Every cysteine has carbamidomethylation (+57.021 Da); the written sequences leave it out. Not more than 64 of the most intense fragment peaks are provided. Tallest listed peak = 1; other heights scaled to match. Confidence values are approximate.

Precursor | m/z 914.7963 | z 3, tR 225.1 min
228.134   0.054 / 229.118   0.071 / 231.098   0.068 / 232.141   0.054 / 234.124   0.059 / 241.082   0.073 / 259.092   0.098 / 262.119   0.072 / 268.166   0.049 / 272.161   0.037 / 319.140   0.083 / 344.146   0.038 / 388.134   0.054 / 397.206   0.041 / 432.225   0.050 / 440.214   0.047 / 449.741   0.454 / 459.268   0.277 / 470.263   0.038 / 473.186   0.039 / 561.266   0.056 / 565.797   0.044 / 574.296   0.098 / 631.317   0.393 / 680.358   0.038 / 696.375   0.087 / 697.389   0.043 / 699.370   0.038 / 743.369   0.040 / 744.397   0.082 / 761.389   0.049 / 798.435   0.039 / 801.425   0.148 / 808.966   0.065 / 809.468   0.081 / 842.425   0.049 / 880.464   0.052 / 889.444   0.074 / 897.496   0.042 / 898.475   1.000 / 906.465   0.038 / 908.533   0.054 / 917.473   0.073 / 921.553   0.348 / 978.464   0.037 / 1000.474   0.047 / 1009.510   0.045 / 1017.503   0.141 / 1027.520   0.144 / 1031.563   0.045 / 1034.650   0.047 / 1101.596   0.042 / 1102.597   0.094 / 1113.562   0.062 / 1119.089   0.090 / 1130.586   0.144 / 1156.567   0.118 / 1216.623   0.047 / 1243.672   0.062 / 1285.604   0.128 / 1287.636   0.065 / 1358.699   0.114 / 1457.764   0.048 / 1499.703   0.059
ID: NFGIESLQQILDVEEEPGLGN(+0.98)GGLGR
Confidence: very strong
Could also be: nothing close
Mods: deamidation on N21; Precursor error: +5.9 ppm; Bond coverage: 20 of 25; Precursor neutral mass: 2741.367 Da; Order not fixed by the main ion series: N1-F2, S6-L7, G22-L24, G25-R26
Matched peaks: GLG internal = 228.134 | LD internal = 229.118 | EE-28 internal = 231.098 | y2 = 232.141 | a2 = 234.124 | EE-18 internal = 241.082 | EE internal = 259.092 | b2 = 262.119 | PGL internal = 268.166 | b3 = 319.140 | DVE internal = 344.146 | EEE internal = 388.134 | EPGL internal = 397.206 | b4 = 432.225 | PGLGN(+0.98) internal = 440.214 | y10^2 = 449.741 | y5 = 459.268 | QILD internal = 470.263 | DVEE internal = 473.186 | b5 = 561.266 | y6 = 574.296 | y7 = 631.317 | b7-18 = 743.369 | y8 = 744.397 | b7 = 761.389 | y9 = 801.425 | b8 = 889.444 | y10 = 898.475 | b9-17 = 1000.474 | y11-18 = 1009.510 | b9 = 1017.503 | y11 = 1027.520 | a10 = 1102.597 | b10-17 = 1113.562 | b10 = 1130.586 | y12 = 1156.567 | b11 = 1243.672 | y13 = 1285.604 | b12 = 1358.699 | b13 = 1457.764 | y15 = 1499.703

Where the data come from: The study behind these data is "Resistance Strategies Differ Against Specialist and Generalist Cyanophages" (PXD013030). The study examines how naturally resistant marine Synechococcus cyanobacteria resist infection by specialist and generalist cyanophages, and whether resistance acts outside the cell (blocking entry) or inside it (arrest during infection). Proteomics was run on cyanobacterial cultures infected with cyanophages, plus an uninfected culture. The sample: organism: Synechococcus; treatment: cyanophage infection. The protease here was trypsin. Fragment spectra were generated by HCD and measured on Q Exactive.